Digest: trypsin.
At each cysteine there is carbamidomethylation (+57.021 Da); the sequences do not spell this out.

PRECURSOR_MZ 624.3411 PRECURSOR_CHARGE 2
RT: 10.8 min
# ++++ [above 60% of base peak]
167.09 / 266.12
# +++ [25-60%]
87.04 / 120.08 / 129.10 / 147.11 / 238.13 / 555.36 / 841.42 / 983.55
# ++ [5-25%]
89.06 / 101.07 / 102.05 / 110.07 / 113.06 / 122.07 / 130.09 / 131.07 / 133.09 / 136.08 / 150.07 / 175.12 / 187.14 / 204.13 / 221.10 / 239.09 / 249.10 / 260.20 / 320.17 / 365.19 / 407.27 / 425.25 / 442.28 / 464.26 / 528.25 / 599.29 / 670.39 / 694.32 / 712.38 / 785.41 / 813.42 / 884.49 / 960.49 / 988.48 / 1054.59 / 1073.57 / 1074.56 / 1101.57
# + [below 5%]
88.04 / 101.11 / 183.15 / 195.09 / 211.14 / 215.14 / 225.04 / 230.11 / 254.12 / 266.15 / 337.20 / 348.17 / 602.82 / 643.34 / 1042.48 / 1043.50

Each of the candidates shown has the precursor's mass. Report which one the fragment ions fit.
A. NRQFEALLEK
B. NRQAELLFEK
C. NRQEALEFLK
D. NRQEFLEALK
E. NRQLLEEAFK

Select C (NRQEALEFLK). b and y ions matched: 2 for A, 4 for B, 9 for C, 5 for D and 2 for E.

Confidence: 99%
Marked peaks: [(101.07, "immonium Q"), (101.11, "immonium K"), (102.05, "immonium E"), (120.08, "immonium F"), (129.10, "y1-H2O"), (130.09, "y1-NH3"), (147.11, "y1"), (254.12, "b2-NH3"), (260.20, "y2"), (407.27, "y3"), (528.25, "b4"), (599.29, "b5"), (712.38, "b6"), (813.42, "a7"), (841.42, "b7"), (960.49, "a8"), (988.48, "b8"), (1073.57, "a9"), (1074.56, "a9 iso1"), (1101.57, "b9")]